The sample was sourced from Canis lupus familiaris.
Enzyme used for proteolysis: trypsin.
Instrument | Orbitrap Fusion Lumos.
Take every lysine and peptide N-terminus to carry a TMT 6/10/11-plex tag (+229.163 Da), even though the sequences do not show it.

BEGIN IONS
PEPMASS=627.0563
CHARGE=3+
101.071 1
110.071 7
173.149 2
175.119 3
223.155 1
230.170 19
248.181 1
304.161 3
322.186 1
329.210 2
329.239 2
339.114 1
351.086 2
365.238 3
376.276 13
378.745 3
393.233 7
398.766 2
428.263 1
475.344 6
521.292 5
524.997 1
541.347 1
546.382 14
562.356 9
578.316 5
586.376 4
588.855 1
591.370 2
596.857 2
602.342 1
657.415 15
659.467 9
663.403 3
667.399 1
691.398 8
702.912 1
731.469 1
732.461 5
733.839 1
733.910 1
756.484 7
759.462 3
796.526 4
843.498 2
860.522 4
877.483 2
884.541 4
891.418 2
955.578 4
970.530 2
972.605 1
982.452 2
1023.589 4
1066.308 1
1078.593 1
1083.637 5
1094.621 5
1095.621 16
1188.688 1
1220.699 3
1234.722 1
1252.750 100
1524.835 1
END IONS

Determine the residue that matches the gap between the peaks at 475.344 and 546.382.
The separation is 71.038, consistent with alanine (A) at residue mass 71.037.

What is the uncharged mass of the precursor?
1878.147 Da; that is (m/z − 1.00728) times 3.

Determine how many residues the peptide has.
14 residues.

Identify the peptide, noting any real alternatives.
1. VVSAAVQAQHLAVK [0.99]

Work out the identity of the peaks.
230.170	tag ion
657.415	b5
546.382	y3
376.276	y1
659.467	y4
110.071	imm(H)
756.484	b6
475.344	y2
1083.637	b9
955.578	b8
884.541	b7
586.376	b4
796.526	y5
1220.699	b10
329.239	b1
398.766	y5^2+
101.071	imm(Q)
702.912	b12^2+
322.186	internal HLA
667.399	b11^2+
602.342	b10-NH3^2+

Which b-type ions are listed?
b1, b4, b5, b6, b7, b8, b9, b10, b11 and b12.

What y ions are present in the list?
y1, y2, y3, y4 and y5.

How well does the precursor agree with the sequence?
The calculated m/z is 627.0558, so the error is +0.7 ppm.

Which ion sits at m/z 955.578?
m/z 955.578, ion b8, the first 8 residues (VVSAAVQA), charge 1+.